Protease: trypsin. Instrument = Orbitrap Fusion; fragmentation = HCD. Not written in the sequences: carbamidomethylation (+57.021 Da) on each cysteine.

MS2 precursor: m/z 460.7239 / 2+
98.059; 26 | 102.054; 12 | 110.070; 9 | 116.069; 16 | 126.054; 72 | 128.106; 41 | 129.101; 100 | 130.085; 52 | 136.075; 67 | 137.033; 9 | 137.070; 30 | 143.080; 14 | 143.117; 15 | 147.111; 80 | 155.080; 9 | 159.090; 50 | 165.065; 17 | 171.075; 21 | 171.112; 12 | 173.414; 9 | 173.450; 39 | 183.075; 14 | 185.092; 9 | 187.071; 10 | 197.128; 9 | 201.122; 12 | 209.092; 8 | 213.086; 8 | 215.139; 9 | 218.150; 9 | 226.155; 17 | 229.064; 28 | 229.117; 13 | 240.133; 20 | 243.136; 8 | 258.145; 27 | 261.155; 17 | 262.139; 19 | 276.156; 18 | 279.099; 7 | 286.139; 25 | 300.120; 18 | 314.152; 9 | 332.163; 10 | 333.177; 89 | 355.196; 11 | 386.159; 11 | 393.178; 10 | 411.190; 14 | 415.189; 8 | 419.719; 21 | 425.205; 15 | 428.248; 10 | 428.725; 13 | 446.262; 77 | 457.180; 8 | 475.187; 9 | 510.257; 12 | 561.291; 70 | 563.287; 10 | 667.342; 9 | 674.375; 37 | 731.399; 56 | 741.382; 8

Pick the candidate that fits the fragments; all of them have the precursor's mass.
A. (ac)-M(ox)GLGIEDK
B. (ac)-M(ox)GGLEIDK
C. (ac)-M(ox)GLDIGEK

Chosen: C ((ac)-M(ox)GLDIGEK).

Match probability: 0.90
Peaks accounted for: 129.101 -> y1-H2O | 130.085 -> y1-NH3 | 147.111 -> y1 | 183.075 -> b2-CH4SO | 229.064 -> b2-H2O | 258.145 -> y2-H2O | 276.156 -> y2 | 286.139 -> internal-GLD | 332.163 -> a3 | 333.177 -> y3 | 411.190 -> b4-CH4SO | 428.248 -> y4-H2O | 428.725 -> parent-CH4SO^2 | 446.262 -> y4 | 457.180 -> b4-H2O | 475.187 -> b4 | 561.291 -> y5 | 674.375 -> y6 | 731.399 -> y7